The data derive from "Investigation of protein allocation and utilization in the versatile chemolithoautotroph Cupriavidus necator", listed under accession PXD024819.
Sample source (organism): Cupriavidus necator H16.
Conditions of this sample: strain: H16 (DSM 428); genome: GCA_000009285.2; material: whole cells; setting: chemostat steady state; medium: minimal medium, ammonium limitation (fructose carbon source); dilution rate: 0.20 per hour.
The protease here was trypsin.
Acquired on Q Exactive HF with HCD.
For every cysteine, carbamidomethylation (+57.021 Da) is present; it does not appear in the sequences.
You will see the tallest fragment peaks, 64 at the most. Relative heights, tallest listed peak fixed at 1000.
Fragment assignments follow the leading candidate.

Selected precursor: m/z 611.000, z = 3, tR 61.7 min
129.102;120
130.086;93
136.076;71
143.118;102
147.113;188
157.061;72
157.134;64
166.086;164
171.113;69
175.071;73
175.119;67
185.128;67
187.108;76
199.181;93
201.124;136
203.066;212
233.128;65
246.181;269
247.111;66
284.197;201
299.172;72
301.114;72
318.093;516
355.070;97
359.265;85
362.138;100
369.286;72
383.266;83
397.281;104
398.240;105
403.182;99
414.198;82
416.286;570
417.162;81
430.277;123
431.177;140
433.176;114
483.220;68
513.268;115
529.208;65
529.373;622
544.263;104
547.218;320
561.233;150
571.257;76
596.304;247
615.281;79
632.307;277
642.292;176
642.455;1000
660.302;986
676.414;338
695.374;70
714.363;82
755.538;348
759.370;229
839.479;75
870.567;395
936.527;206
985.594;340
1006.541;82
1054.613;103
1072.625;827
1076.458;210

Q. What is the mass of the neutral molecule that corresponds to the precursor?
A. 1829.978 Da, calculated as (m/z − 1.00728) × 3.

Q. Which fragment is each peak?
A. 129.10 -> y1-H2O; 130.09 -> y1-NH3; 143.12 -> int GL-CO; 147.11 -> y1; 171.11 -> int GL; 175.07 -> int SD-CO; 187.11 -> int VS; 203.07 -> int SD; 246.18 -> y2; 247.11 -> b2; 284.20 -> int IIG; 299.17 -> int AGGL; 301.11 -> int DAGG; 318.09 -> int SDD; 359.27 -> y3; 362.14 -> b3; 383.27 -> int IGLV; 397.28 -> int IIIG; 416.29 -> y4; 417.16 -> int VSDD; 431.18 -> int SDDI; 433.18 -> b4; 483.22 -> b6-CH4SO; 529.21 -> b6-H2O; 529.37 -> y5; 547.22 -> b6; 596.30 -> b7-CH4SO; 632.31 -> a7; 642.29 -> b7-H2O; 642.46 -> y6; 660.30 -> b7; 695.37 -> b8-CH4SO; 755.54 -> y7; 759.37 -> b8; 870.57 -> y8; 985.59 -> y9; 1054.61 -> y10-H2O; 1072.63 -> y10; 1076.46 -> b11

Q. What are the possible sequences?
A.
* VM[Oxidation]DAGGLVSDDIIIGLVK 99%

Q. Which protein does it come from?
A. Adenylate kinase (adk, Q0KE20), residues 52 to 69.

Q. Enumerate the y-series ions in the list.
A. y1, y2, y3, y4, y5, y6, y7, y8, y9 and y10.

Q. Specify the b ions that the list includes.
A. b2, b3, b4, b6, b7, b8 and b11.